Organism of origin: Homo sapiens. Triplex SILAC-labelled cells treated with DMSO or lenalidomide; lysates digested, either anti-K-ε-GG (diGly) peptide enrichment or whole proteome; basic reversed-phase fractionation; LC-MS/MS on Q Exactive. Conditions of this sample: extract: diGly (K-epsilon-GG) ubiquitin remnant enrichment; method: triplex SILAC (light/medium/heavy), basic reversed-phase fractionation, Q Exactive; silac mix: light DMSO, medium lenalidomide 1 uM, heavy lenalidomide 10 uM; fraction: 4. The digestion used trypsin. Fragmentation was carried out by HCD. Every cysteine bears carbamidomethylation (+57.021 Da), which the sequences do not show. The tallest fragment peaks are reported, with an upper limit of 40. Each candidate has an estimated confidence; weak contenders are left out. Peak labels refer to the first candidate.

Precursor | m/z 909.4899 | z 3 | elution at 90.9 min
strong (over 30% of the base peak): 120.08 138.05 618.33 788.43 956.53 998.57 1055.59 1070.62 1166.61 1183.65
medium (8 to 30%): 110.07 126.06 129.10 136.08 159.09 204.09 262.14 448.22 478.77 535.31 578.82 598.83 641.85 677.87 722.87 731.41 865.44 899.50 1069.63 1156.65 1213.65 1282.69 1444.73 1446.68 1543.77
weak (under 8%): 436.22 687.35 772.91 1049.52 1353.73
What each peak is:
120.08: imm(F)
129.10: y1-H2O
159.09: imm(W)
262.14: y2
448.22: y3
478.77: b9++
535.31: b10++
578.82: b11++
598.83: b12-NH3++
618.33: y5
687.35: b13++
722.87: b14++
731.41: y6
788.43: y7
899.50: b8
956.53: b9
998.57: y9
1055.59: y10
1069.63: b10
1156.65: b11
1166.61: y11-NH3
1183.65: y11
1213.65: b12
1282.69: y12
1353.73: y13
1444.73: b14
Candidate peptides:
1. RPQGLSFLGLSGCAVQGPLGLGLWDK | confident, 99%
Modified residues: only the fixed ones
Bonds covered: 15 of 25
Source protein: Tonsoku-like protein (TONSL, Q96HA7)
Organism: Homo sapiens
Observed mass: 2725.448 Da
Order taken from the database: R1-L8, P18-L19, G22-L23, D25-K26